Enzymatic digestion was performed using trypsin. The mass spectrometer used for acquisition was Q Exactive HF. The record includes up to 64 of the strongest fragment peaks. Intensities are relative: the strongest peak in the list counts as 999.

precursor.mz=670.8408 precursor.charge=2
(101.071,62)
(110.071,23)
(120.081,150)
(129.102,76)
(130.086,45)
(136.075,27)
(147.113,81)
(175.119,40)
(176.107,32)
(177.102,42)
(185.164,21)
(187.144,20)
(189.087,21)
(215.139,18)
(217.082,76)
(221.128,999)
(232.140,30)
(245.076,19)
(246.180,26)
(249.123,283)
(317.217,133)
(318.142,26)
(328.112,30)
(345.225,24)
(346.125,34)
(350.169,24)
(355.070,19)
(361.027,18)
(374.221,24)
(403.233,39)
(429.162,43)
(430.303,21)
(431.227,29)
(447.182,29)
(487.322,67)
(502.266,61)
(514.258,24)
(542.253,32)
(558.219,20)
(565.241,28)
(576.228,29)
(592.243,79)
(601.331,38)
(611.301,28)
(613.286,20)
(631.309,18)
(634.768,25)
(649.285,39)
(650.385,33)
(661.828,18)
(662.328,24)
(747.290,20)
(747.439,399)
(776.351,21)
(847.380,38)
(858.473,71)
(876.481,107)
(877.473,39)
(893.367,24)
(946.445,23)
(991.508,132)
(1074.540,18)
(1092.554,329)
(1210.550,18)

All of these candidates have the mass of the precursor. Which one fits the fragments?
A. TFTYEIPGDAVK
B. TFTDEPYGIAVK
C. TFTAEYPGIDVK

Answer: B

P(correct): 99%
Ion assignments:
- 120.081: immonium F
- 129.102: y1-H2O+
- 130.086: y1-NH3+
- 136.075: immonium Y
- 147.113: y1+
- 189.087: internal TD-CO
- 217.082: internal TD
- 221.128: a2+
- 245.076: internal DE
- 246.180: y2+
- 249.123: b2+
- 317.217: y3+
- 318.142: internal PYG
- 328.112: internal TDE-H2O
- 346.125: internal TDE
- 350.169: b3+
- 374.221: y7++
- 430.303: y4+
- 431.227: internal PYGI
- 447.182: b4-H2O+
- 487.322: y5+
- 502.266: internal PYGIA
- 576.228: b5-H2O+
- 601.331: internal PYGIAV
- 650.385: y6+
- 661.828: prec-H2O++
- 662.328: prec-NH3++
- 747.439: y7+
- 858.473: y8-H2O+
- 876.481: y8+
- 893.367: b8-H2O+
- 991.508: y9+
- 1074.540: y10-H2O+
- 1092.554: y10+